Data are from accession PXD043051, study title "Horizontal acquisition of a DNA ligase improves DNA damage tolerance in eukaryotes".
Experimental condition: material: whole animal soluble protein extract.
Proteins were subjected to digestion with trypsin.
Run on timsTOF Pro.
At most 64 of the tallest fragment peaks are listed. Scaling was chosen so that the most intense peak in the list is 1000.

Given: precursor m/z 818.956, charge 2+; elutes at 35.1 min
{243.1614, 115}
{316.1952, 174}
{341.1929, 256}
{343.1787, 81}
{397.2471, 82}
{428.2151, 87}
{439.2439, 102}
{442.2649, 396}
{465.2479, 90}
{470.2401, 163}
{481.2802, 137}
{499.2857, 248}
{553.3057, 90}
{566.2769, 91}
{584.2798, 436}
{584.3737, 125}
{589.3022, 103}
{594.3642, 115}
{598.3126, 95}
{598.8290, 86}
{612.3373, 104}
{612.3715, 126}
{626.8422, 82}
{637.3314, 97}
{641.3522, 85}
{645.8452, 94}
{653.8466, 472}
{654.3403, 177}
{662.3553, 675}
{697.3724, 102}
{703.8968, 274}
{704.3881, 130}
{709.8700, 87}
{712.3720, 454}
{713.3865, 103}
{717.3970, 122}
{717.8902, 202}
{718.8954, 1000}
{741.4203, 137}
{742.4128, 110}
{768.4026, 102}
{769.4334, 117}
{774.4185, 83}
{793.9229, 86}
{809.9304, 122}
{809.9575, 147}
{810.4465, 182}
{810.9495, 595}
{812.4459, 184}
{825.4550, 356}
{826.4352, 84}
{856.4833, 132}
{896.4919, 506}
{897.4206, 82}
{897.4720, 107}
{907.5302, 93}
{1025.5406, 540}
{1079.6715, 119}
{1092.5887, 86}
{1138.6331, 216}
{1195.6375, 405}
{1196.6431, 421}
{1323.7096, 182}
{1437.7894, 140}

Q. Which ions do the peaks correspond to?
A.
y3 +HGK	341.1929
y4 +E	470.2401
y5 +N	584.2798
y6 +K	712.3720
y7 +L	825.4550
y8 +A	896.4919
y9 +E	1025.5406
y10 +L	1138.6331
y11 +G	1195.6375
y12 +Q	1323.7096
y12++	662.3553
y13++ +I	718.8954
b4	442.2649
b5 +G	499.2857
b6 +L	612.3715
b7 +E	741.4203
b8 +A	812.4459
b13++	717.3970
y5-H2O	566.2769
y12-NH3++	653.8466
b5-H2O	481.2802
b6-H2O	594.3642
b9-H2O	907.5302
a6	584.3737
precursor-H2O++	809.9575
precursor-NH3++	810.4465
internal QGLE	428.2151
y11 13C	1196.6431

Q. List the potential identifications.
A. TVIQGLEALKNEHGK
How sure: confident

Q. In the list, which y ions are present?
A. y3, y4, y5, y6, y7, y8, y9, y10, y11, y12 and y13.